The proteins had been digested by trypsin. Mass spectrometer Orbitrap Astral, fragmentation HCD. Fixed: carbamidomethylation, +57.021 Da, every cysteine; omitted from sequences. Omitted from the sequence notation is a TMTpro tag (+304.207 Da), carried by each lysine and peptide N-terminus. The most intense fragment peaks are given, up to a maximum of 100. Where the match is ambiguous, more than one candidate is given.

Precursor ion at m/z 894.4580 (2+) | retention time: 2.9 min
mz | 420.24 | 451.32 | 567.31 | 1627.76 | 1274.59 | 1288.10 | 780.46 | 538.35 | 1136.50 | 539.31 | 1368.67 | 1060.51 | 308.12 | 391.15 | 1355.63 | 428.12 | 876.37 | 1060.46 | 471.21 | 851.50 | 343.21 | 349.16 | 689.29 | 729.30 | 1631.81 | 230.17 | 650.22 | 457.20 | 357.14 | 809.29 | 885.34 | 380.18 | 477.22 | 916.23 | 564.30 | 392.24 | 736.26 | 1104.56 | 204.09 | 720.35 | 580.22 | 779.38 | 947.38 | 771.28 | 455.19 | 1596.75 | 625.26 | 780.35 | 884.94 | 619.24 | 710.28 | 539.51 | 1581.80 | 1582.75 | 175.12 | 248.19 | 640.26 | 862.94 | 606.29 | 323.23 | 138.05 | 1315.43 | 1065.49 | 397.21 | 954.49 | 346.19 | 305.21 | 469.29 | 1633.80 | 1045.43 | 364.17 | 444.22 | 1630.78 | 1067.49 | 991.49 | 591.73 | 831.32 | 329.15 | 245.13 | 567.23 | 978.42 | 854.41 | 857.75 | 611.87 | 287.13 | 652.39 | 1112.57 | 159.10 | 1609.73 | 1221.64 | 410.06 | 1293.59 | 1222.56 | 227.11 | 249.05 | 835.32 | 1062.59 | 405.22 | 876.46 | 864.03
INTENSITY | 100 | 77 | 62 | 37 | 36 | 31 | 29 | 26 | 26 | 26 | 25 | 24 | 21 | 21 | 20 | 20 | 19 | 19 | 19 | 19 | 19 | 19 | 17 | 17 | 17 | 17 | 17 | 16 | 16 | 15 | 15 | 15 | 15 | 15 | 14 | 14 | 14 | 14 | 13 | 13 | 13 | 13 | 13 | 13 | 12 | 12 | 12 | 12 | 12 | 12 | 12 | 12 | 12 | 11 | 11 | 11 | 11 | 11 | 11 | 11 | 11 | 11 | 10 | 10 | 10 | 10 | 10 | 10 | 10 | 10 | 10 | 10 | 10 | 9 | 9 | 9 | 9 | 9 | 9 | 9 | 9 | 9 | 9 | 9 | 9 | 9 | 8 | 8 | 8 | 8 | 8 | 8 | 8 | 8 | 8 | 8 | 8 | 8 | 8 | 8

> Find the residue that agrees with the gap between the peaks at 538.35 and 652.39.
Between the peaks lies a gap of 114.04, matching asparagine (N), for which the residue mass is 114.04.

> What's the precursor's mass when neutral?
The m/z less the proton mass (1.00728), all multiplied by 2, is 1786.901 Da.

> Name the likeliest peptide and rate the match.
* DFPDDNQNSK - 99%

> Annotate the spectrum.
{"y1 +K": 451.32, "y2 +S": 538.35, "y3 +N": 652.39, "y4 +Q": 780.46, "y9": 1368.67, "b1 +D": 420.24, "b2 +F": 567.31, "b4 +PD": 779.38, "b7 +DNQ": 1136.50, "a1": 392.24, "a2": 539.31, "intact tag": 305.21}

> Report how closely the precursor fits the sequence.
The computed m/z is 894.4564; the error is therefore +1.8 ppm.

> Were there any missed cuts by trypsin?
None were missed.